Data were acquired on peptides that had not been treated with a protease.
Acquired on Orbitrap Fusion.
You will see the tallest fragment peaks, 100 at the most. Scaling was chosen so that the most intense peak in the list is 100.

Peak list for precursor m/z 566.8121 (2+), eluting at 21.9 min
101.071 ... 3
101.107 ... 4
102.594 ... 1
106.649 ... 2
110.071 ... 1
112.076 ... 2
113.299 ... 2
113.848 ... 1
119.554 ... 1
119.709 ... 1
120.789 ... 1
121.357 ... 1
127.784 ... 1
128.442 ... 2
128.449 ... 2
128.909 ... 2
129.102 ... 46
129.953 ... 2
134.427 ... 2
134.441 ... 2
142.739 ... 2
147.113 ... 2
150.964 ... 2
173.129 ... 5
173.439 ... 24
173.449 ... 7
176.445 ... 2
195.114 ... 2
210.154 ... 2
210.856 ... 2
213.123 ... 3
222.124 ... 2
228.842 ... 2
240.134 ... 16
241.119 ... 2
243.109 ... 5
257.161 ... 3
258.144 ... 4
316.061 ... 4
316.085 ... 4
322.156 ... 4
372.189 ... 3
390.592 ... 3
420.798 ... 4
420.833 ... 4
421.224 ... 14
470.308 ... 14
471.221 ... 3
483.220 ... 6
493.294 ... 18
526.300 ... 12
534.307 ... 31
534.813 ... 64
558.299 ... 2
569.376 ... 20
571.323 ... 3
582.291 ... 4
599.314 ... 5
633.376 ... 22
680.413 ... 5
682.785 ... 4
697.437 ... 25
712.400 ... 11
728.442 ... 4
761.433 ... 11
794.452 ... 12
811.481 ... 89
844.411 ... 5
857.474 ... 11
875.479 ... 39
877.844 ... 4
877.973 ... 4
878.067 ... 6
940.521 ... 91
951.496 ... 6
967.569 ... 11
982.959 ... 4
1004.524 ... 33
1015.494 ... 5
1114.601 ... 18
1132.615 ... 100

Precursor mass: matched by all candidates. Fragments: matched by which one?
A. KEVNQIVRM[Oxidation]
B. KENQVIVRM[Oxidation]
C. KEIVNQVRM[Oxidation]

B

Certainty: very strong
Assignments:
322.156: y2+ +RM[Oxidation]
421.224: y3+ +V
534.307: y4+ +I
633.376: y5+ +V
761.433: y6+ +Q
875.479: y7+ +N
1004.524: y8+ +E
258.144: b2+ +KE
372.189: b3+ +N
599.314: b5+ +QV
712.400: b6+ +I
811.481: b7+ +V
967.569: b8+ +R
470.308: y4-CH4SO+
569.376: y5-CH4SO+
697.437: y6-CH4SO+
940.521: y8-CH4SO+
240.134: b2-H2O+
241.119: b2-NH3+
483.220: b4-NH3+
582.291: b5-NH3+
794.452: b7-NH3+
101.107: a1+
571.323: a5+
534.813: precursor-CH4SO++
558.299: precursor-NH3++
1132.615: precursor+
471.221: internal-ENQV
101.071: imm Q